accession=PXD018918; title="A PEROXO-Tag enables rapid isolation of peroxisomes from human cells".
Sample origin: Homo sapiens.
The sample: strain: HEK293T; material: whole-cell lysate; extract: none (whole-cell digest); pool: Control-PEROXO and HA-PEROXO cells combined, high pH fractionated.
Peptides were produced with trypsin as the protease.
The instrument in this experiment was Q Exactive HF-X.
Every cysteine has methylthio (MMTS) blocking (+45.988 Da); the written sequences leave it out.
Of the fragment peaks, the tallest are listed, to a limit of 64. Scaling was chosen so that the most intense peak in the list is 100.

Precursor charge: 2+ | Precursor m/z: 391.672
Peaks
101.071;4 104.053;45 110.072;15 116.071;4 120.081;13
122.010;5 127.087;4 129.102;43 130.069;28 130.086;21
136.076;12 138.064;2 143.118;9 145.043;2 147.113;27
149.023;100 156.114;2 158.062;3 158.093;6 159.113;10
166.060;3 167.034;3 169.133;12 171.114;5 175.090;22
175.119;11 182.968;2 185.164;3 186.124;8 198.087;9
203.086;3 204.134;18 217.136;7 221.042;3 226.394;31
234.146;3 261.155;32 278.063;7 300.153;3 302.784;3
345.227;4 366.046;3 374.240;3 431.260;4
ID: MACGLGGK
P(correct): 0.99
Formula: C30H55N9O9S3
Calculated mass: 781.3285 Da
Backbone bonds with an ion: 6 of 7
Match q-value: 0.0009
From protein: Importin-5 (IPO5, O00410)
Fragment ions:
| m/z | ion |
|---|---|
| 104.053 | Imm-M |
| 129.102 | y1-H2O |
| 130.086 | y1-NH3 |
| 147.113 | y1 |
| 175.090 | a2 |
| 186.124 | y2-H2O |
| 203.086 | b2 |
| 204.134 | y2 |
| 261.155 | y3 |
| 278.063 | int ACG |
| 374.240 | y4 |
| 431.260 | y5 |